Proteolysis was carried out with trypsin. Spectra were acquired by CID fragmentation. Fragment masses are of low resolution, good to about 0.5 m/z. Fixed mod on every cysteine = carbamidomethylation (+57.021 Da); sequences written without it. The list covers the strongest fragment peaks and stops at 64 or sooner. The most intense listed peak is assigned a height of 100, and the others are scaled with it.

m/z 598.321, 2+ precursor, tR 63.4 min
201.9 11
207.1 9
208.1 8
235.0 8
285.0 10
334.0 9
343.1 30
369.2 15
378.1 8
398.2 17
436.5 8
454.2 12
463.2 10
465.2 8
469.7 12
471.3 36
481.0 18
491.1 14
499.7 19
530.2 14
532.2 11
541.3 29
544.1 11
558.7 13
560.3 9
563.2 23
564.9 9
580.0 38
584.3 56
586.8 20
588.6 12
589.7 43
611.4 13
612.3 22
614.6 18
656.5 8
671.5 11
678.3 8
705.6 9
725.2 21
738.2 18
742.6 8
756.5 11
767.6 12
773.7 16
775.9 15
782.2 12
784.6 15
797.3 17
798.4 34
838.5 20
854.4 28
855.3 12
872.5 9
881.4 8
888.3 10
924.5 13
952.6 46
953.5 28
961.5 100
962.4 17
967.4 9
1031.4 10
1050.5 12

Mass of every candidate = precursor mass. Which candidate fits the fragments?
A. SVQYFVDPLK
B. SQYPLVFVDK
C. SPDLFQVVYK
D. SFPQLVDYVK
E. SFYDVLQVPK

E fits best. b and y ions with a match: 1 for A, 2 for B, 1 for C, 4 for D and 11 for E.

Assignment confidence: firm, 99%
Annotation:
207.1 → a2
235.0 → b2
343.1 → y3
398.2 → b3
454.2 → y4-17
471.3 → y4
584.3 → y5
589.7 → parent-18^2+
612.3 → b5
725.2 → b6
798.4 → y7
952.6 → b8
953.5 → b8 M+1
961.5 → y8
962.4 → y8 M+1
1031.4 → b9-18